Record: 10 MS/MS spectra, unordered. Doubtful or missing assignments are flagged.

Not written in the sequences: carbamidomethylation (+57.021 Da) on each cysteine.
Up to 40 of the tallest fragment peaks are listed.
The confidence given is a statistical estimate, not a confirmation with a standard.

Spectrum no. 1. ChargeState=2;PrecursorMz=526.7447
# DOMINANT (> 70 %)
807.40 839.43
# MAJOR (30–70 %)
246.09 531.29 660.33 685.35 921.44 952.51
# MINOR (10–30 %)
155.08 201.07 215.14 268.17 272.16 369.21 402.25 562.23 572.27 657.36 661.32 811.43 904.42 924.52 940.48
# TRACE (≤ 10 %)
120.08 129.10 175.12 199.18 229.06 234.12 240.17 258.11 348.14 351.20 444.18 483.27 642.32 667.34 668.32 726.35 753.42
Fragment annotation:
y1	175.12
y3	402.25
y4	531.29
y5	660.33
y6	807.40
y7	921.44
b2	246.09
y5-H2O	642.32
y7-NH3	904.42
b2-NH3	229.06
imm F	120.08
Candidates:
- MNFEELNR, very high, 99%
Precursor mass error: -0.8 ppm

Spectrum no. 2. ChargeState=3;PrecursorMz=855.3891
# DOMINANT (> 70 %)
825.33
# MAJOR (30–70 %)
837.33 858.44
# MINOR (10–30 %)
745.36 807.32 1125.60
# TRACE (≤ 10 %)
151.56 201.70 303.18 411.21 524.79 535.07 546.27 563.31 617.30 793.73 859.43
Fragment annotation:
y2	303.18
y4	546.27
y5	617.30
y6	745.36
y7	858.44
y10	1125.60
y10++	563.31
Candidates:
- M[Oxidation]SSSVQQDTSEQDPAVIQANEQR, high, 90%
Precursor mass error: -0.1 ppm

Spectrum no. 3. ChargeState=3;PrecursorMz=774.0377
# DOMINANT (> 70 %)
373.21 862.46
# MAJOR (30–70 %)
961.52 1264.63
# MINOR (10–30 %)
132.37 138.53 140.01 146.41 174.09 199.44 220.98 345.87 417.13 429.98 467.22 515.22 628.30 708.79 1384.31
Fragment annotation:
y3	373.21
y8	862.46
y9	961.52
y12	1264.63
b5-H2O	467.22
a2	174.09
Candidates:
- NSPSVMSQPQSSEVSTLSTPEK, low, 60%

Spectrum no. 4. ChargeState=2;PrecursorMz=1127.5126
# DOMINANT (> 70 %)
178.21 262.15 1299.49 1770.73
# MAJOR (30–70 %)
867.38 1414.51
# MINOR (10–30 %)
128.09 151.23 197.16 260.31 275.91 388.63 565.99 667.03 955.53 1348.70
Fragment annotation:
y2	262.15
y8	867.38
y12	1299.49
y17	1770.73
Candidates:
- KLLEGGEIDAMDDSSQTSDSR, low, 60%

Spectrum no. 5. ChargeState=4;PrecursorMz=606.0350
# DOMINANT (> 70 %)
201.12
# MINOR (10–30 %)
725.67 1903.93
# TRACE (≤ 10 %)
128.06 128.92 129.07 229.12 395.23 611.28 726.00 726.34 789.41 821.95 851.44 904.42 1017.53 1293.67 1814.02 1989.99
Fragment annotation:
y3	395.23
y6	789.41
y7	904.42
y8	1017.53
y10	1293.67
y14++	851.44
y16	1903.93
b2	229.12
a2	201.12
Candidates:
- DIECSDASHIYLIDHAWTFK, high, 90%
Precursor mass error: +0.1 ppm

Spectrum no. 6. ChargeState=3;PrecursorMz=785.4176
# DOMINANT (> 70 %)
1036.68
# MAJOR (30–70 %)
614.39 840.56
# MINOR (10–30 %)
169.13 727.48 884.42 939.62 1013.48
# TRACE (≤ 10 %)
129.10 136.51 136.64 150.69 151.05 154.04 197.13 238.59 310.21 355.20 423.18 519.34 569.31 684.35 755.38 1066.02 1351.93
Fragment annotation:
y6	614.39
y7	727.48
y8	840.56
y9	939.62
y10	1036.68
b5	569.31
b6	684.35
b7	755.38
b8	884.42
b9	1013.48
y1-H2O	129.10
int(PV-CO)	169.13
int(PV)	197.13
int(PVI)	310.21
int(GTPV)	355.20
Candidates:
- LRGNQDAEEM[Oxidation]GTPVILPTGVLK, high, 90%
Precursor mass error: -0.1 ppm

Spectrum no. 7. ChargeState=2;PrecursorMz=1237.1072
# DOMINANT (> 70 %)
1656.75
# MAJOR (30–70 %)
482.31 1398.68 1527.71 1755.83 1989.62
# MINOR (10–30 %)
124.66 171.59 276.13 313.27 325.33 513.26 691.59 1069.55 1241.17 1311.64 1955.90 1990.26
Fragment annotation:
y4	482.31
y11	1069.55
y15	1311.64
y16	1398.68
y17	1527.71
y18	1656.75
y19	1755.83
int(FQ)	276.13
Candidates:
- LEFQSLVEESGGGAGGSSAPMPPLR, high, 90%
Precursor mass error: +1.8 ppm

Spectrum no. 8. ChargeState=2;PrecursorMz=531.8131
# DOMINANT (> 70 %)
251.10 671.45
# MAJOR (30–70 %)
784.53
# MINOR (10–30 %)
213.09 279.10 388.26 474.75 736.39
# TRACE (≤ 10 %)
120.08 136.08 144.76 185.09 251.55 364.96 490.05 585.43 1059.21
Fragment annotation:
y4	388.26
y7	671.45
y8	784.53
b2	279.10
a2	251.10
imm Y	136.08
Candidates:
- DYLGLIGAIK, high, 90%
Precursor mass error: -0.4 ppm

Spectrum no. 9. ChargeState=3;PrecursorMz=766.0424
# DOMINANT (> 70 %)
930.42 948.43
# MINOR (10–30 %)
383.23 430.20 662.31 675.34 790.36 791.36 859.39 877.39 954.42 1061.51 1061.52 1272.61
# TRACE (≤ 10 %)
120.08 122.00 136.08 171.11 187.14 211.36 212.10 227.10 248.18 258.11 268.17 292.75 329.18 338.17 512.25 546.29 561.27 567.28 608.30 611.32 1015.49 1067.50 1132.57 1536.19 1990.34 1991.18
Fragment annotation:
y5	561.27
y6	662.31
y7	791.36
y8	954.42
y9	1067.50
a2	187.14
imm F	120.08
imm Y	136.08
Candidates:
- TIPEWVVFQELYETGAEER, high, 90%
Precursor mass error: -0.2 ppm

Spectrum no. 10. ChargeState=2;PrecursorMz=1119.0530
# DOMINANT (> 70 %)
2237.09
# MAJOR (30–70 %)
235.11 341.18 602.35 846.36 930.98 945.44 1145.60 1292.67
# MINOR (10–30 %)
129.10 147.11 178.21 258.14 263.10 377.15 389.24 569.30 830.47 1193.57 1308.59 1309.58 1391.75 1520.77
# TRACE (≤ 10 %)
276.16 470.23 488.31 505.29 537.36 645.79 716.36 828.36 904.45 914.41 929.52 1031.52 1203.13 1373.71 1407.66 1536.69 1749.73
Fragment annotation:
y1	147.11
y2	276.16
y3	389.24
y4	488.31
y5	602.35
y7	830.47
y8	929.52
y10	1145.60
y11	1292.67
y12	1391.75
y13	1520.77
y16++	930.98
b2	263.10
b3	377.15
b7	846.36
b8	945.44
b11	1308.59
b12	1407.66
b13	1536.69
y1-H2O	129.10
y2-H2O	258.14
y12-H2O	1373.71
b7-H2O	828.36
b11-H2O++	645.79
a2	235.11
int(PDK)	341.18
int(PDKE)	470.23
int(PDKEVF)	716.36
Candidates:
- DFNPDKEVFTDVEVNVLEK, very high, 99%
Precursor mass error: +0.7 ppm

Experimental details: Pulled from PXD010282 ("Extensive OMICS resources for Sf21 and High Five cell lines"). The study covers Spodoptera frugiperda and Trichoplusia ni. The peptides come from proteins digested with trypsin. Where isotope peaks gave a fragment's charge, it was converted to its singly charged m/z.